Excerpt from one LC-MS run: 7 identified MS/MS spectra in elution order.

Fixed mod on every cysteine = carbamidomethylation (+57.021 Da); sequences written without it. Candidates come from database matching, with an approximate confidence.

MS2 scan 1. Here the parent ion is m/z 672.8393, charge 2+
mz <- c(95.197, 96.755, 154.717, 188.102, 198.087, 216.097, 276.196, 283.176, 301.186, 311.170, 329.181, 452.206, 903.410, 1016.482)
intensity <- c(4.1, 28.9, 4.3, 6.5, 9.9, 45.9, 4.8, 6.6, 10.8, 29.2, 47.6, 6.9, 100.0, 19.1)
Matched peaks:
* 903.41 = y(7)
* 329.18 = b(3)
* 216.10 = b(2)
* 311.17 = b(3)-H2O
* 1016.48 = y(8)
* 301.19 = a(3)
* 198.09 = b(2)-H2O
* 452.21 = y(7)^2+
* 188.10 = a(2)
Matches:
- NTIIPNCNDRK (strong, 90%)
Measured neutral mass: 1343.664 Da | Residues whose order the peaks leave open: N1-T2, P5-K11

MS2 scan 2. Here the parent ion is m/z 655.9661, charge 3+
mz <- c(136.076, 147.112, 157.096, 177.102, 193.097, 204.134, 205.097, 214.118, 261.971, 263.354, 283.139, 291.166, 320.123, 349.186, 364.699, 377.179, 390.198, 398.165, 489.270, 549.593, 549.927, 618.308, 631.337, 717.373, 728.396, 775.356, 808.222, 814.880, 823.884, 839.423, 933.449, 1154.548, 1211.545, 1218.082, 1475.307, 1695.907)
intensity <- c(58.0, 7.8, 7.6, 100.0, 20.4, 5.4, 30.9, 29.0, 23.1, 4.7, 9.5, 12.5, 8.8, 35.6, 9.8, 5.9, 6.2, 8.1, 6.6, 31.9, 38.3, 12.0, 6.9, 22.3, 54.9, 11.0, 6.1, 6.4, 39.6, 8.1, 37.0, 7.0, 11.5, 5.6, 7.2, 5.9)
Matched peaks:
* 177.10 = a(2)
* 136.08 = immonium Y
* 728.40 = y(7)
* 823.88 = y(15)^2+
* 549.93 = y(15)^3+ 13C
* 549.59 = y(15)^3+
* 205.10 = b(2)
* 291.17 = y(3)
* 775.36 = y(14)^2+
* 364.70 = y(7)^2+
* 283.14 = internal PGQ
* 320.12 = b(3)
* 398.17 = internal DPGQ
* 839.42 = y(8)-H2O
* 147.11 = y(1)
* 631.34 = y(6)
* 814.88 = y(15)-H2O^2+
* 204.13 = y(2)
Matches:
- GFDPGQDTYQEPPKDSGK (strong, 90%)
Measured neutral mass: 1964.876 Da | Residues whose order the peaks leave open: G1-F2, G5-E11, P13-D15
Looks chimeric with: VGGYSEVEVNEK/2 at m/z 655.32, with b(2) 157.10, b(3) 214.12, b(4) 377.18, y(3) 390.20, y(5) 618.31, y(6) 717.37, y(8) 933.45

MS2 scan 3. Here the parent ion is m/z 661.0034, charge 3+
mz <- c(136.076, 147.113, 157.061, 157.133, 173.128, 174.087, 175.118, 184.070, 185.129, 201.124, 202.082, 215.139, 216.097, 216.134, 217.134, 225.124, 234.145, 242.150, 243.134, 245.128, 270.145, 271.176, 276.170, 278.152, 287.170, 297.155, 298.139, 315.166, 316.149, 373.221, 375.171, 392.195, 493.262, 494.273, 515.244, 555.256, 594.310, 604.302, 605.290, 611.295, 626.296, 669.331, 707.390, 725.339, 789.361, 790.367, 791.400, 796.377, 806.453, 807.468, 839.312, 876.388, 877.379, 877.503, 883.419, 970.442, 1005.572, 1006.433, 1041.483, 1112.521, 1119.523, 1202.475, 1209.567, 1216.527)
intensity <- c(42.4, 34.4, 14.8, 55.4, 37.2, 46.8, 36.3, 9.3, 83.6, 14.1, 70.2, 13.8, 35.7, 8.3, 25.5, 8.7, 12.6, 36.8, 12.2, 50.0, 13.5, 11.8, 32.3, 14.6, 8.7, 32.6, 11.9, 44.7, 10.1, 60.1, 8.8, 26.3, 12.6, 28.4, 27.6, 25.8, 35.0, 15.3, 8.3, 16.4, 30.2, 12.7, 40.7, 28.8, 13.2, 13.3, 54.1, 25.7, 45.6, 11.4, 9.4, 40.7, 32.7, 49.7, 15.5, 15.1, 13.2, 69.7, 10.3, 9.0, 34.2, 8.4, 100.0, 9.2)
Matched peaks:
* 1209.57 = y(11)
* 185.13 = b(2)
* 373.22 = internal PFK
* 157.13 = a(2)
* 791.40 = y(14)^2+
* 136.08 = immonium Y
* 175.12 = y(1)
* 725.34 = y(5)
* 796.38 = y(6)
* 611.30 = y(4)
* 883.42 = y(7)
* 970.44 = y(8)
* 669.33 = y(12)^2+
* 271.18 = y(2)-NH3
* 1041.48 = y(9)
* 1112.52 = y(10)
* 605.29 = y(11)^2+
Matches:
- IASQPFKPAASSANCYLR (very strong, 99%)
Measured neutral mass: 1979.988 Da | Residues whose order the peaks leave open: I1-A2, S3-Q4, P5-F6, C15-L17
Looks chimeric with: NSLESYAYNMK/2 at m/z 660.30, with y(1) 147.11, b(2) 202.08, y(2) 278.15, b(3) 315.17, y(3) 392.20, y(4) 555.26, y(5) 626.30, y(6) 789.36, y(7) 876.39

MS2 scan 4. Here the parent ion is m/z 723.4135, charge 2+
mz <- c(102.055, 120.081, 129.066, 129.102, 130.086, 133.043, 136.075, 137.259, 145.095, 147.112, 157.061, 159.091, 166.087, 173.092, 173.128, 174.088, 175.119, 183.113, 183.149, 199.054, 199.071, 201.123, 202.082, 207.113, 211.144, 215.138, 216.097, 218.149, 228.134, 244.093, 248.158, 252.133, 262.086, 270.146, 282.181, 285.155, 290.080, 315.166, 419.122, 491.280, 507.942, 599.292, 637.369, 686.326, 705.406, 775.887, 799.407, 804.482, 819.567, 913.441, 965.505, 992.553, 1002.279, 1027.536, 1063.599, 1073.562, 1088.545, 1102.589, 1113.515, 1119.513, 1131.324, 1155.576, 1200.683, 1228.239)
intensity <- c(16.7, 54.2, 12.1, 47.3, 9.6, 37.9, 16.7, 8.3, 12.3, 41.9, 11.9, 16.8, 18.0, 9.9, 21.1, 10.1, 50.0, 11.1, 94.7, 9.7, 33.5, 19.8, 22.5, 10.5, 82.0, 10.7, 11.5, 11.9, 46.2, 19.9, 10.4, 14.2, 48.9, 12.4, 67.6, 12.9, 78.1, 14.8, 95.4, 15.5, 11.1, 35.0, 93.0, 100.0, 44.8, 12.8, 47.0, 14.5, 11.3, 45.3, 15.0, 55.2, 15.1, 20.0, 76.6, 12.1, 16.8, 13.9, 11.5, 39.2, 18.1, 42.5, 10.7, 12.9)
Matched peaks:
* 637.37 = y(13)^2+
* 1063.60 = y(11)
* 282.18 = internal PLA
* 992.55 = y(10)
* 129.10 = y(1)-H2O
* 705.41 = y(7)
* 147.11 = y(1)
* 201.12 = y(2)-NH3
* 491.28 = y(5)
* 804.48 = y(8)
* 252.13 = b(3)-H2O
* 270.15 = b(3)
* 145.10 = a(2)
* 218.15 = y(2)
* 173.09 = b(2)
* 130.09 = y(1)-NH3
Matches:
- ATPLASTVTLSVSAK (very strong, 99%)
Measured neutral mass: 1444.812 Da | Residues whose order the peaks leave open: A1-T2, S6-T7, T9-L10, S11-S13
Looks chimeric with: CEELNISGGFYR/2 at m/z 722.83, with y(1) 175.12, b(2) 290.08, b(3) 419.12, y(5) 599.29, y(6) 686.33, y(7) 799.41, y(10) 1155.58

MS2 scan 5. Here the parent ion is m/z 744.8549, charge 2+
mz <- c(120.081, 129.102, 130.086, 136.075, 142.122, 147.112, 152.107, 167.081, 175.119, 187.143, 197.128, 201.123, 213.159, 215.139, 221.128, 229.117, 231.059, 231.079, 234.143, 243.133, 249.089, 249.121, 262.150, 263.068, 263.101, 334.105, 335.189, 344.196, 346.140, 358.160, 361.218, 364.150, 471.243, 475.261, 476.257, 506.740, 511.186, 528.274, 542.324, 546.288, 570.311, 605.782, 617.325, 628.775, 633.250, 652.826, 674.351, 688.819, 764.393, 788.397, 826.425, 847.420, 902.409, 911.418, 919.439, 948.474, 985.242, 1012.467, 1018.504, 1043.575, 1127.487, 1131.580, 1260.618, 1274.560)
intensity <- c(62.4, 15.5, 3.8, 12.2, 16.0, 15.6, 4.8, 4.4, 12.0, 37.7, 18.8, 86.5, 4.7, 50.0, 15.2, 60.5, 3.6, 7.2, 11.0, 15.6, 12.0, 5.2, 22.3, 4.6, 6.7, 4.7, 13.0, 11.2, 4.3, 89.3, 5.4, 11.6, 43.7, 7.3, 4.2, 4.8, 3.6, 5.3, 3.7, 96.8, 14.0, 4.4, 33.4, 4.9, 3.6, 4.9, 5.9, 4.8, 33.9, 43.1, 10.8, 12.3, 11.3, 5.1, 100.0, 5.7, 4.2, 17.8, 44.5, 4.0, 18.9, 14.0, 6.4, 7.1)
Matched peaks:
* 546.29 = y(5)
* 120.08 = immonium F
* 215.14 = b(2)
* 187.14 = a(2)
* 764.39 = y(7)
* 617.33 = y(6)
* 1127.49 = y(10)
* 197.13 = b(2)-H2O
* 1012.47 = y(9)
* 147.11 = y(1)
* 129.10 = y(1)-H2O
* 335.19 = y(3)
* 364.15 = internal TFD
* 344.20 = b(3)-H2O
* 234.14 = y(2)
* 1274.56 = y(11)
* 948.47 = y(9)-CH4SO
* 528.27 = y(5)-H2O
* 911.42 = y(8)
* 628.78 = y(11)-H2O^2+
* 506.74 = y(9)^2+
* 346.14 = internal TFD-H2O
* 130.09 = y(1)-NH3
* 511.19 = internal FDTM[Oxidation]
Matches:
- LTFDTM[Oxidation]FAPNTSK (very strong, 99%)
Measured neutral mass: 1487.695 Da | Residues whose order the peaks leave open: L1-T2, P9-N10
Looks chimeric with: DIELVMNQANVSR/2 at m/z 744.88, with y(1) 175.12, b(2) 229.12, y(2) 262.15, b(3) 358.16, y(3) 361.22, b(4) 471.24, y(4) 475.26, b(5) 570.31, y(6) 674.35, y(7) 788.40, y(8) 919.44, y(9) 1018.50

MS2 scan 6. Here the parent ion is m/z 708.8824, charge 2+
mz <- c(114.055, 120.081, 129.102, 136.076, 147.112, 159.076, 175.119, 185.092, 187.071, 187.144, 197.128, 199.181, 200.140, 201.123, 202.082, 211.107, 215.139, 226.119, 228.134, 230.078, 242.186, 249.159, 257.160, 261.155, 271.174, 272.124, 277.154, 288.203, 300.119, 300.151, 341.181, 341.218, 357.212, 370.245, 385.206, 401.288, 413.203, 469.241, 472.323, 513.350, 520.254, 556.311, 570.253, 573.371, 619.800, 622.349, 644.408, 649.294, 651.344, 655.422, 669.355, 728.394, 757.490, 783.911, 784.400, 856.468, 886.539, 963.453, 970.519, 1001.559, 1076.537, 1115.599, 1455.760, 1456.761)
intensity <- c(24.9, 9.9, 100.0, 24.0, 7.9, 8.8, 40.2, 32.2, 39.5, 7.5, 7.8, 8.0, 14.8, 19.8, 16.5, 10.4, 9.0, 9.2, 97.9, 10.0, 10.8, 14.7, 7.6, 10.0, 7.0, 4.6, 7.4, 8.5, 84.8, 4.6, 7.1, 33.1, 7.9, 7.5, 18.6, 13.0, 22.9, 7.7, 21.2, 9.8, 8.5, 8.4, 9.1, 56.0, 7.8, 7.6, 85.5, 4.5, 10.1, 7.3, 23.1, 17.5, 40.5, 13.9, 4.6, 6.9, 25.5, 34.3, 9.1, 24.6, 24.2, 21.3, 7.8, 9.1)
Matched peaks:
* 129.10 = y(1)-H2O
* 228.13 = b(2)
* 963.45 = y(8)
* 341.22 = b(3)
* 1076.54 = y(9)
* 200.14 = a(2)
* 211.11 = b(2)-NH3
* 261.16 = y(2)
* 520.25 = y(4)
* 147.11 = y(1)
* 649.29 = y(5)
Matches:
- LNIISNLECVNK (very strong, 99%)
Measured neutral mass: 1415.750 Da | Residues whose order the peaks leave open: L1-N2, S5-L7, C9-V10

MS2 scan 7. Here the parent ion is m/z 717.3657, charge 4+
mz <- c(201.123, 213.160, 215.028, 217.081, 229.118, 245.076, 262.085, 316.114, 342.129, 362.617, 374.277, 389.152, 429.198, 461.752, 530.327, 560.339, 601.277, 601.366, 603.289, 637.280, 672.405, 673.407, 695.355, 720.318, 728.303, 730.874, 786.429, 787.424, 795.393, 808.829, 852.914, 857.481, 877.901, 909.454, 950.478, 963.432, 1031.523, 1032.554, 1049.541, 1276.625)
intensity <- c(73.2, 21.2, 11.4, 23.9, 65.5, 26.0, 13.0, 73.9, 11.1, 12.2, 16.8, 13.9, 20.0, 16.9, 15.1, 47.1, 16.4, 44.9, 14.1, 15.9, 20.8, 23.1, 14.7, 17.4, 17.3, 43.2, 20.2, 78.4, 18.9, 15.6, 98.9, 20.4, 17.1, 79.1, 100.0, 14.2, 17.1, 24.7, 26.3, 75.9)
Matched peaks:
* 950.48 = b(8)
* 852.91 = y(15)^2+
* 909.45 = y(16)^2+
* 787.42 = b(7)
* 1276.63 = y(11)
* 316.11 = internal DEA
* 560.34 = y(5)
* 730.87 = y(13)^2+
* 1049.54 = b(9)
* 245.08 = internal ED
* 1032.55 = y(9)
* 217.08 = internal DT
* 213.16 = b(2)
* 429.20 = internal IDEA
* 795.39 = y(14)^2+
* 1031.52 = b(9)-H2O
* 374.28 = y(3)
* 695.36 = y(12)^2+
Matches:
- VLTKEDTYVIDEAIDEETLEGEKVK (very strong, 99%)
Measured neutral mass: 2865.434 Da | Residues whose order the peaks leave open: V1-L2, T3-T7, D15-E16, E17-E20, G21-E22, K23-K25
Looks chimeric with: DLNM[Oxidation]IETEVTGAANAAVNVAK/3 at m/z 716.36, with b(2) 229.12, y(5) 530.33, y(6) 601.37, y(7) 672.41, y(9) 857.48

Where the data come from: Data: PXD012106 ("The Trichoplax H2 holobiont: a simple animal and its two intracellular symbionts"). Species: Trichoplax sp. H2. The sample: material: whole animals. The protein sample was treated with trypsin for digestion. Instrument used: Q Exactive. Fragmentation used: HCD.